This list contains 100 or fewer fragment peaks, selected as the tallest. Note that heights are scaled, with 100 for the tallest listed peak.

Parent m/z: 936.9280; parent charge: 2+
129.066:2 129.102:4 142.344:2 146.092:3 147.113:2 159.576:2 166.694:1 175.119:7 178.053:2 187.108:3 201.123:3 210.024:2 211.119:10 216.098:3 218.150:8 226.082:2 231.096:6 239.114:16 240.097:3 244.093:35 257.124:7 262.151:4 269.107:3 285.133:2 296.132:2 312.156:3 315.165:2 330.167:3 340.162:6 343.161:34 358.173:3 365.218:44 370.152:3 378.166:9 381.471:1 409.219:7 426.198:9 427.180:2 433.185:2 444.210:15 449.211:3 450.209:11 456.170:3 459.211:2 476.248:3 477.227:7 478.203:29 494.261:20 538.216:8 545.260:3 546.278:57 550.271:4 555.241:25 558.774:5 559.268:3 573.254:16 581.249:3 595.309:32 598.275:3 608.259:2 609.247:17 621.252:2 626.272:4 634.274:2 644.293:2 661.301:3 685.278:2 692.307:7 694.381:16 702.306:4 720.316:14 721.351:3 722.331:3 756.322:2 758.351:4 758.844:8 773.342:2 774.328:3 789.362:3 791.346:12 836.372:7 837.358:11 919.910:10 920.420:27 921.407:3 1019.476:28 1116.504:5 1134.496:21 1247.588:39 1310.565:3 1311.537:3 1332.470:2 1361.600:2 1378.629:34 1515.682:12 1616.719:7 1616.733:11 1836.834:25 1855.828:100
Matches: {"QQTHMLDVMQDHFSR": 0.99}
Chemical formula: C78H121N25O25S2
Calculated mass: 1871.8407 Da
Mass error: +0.4 ppm
Share of listed intensity explained: 37%
Backbone bonds with an ion: 13 of 14
Organism: Homo sapiens
Peak annotations: y1 at 175.119 | b2-H2O at 239.114 | b2-NH3 at 240.097 | b2 at 257.124 | y2 at 262.151 | b3-H2O at 340.162 | b3 at 358.173 | internal-THM at 370.152 | y3 at 409.219 | b8++ at 477.227 | b4-NH3 at 478.203 | y4 at 546.278 | b10-NH3++ at 598.275 | b5-H2O at 608.259 | b5-NH3 at 609.247 | b5 at 626.272 | y5 at 661.301 | b6-H2O at 721.351 | b6-NH3 at 722.331 | y12++ at 758.351 | y6 at 789.362 | b7-H2O at 836.372 | b7-NH3 at 837.358 | y8 at 1019.476 | y9-H2O at 1116.504 | y9 at 1134.496 | y10 at 1247.588 | b11-NH3 at 1310.565 | y11-NH3 at 1361.600 | y11 at 1378.629 | y12 at 1515.682 | y13 at 1616.733

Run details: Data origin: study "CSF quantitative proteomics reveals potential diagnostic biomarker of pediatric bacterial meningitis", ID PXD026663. Organism(s): Homo sapiens. Conditions of this sample: material: cerebrospinal fluid. Digested with trypsin. The peptides were measured on Q Exactive. The software merged each recognised isotope cluster into one peak at charge 1.